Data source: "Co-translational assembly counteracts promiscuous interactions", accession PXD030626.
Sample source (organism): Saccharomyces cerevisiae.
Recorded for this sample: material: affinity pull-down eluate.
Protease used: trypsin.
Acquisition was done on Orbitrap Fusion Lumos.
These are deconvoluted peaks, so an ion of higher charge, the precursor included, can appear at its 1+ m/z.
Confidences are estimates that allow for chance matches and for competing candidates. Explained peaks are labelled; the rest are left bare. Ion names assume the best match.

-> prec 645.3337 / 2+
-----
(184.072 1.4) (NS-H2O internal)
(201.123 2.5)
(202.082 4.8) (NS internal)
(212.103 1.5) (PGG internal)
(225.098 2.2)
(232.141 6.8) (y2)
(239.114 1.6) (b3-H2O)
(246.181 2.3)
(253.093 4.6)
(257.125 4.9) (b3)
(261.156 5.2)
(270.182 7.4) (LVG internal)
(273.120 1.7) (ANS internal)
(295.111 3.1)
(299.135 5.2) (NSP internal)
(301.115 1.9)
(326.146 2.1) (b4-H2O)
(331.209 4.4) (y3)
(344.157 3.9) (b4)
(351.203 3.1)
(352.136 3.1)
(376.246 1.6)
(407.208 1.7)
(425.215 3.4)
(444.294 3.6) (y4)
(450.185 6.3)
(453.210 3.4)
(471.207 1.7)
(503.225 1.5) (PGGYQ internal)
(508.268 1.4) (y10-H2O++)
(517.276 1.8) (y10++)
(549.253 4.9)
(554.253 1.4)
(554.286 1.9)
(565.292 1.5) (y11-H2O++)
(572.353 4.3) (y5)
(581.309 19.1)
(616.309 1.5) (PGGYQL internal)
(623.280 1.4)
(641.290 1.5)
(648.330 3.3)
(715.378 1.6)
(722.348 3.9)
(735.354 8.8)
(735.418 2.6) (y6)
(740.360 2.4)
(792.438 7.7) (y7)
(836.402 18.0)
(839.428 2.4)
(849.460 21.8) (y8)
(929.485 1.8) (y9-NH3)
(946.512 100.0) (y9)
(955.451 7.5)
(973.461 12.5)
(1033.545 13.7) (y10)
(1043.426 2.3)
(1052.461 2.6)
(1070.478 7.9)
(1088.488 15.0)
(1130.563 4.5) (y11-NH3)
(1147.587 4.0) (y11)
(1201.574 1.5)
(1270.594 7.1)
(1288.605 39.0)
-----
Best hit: AANSPGGYQLVGR
Estimated confidence: near certain, 99%
Modifications: none | Chemical formula: C55H88N18O18 | Theoretical neutral mass: 1288.6524 Da | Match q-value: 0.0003 | Source protein: Urea amidolyase (DUR1,2, P32528) | Observed mass: 1288.653 Da | Termini: one end was not made by the enzyme | Order not fixed by the main ion series: G12-R13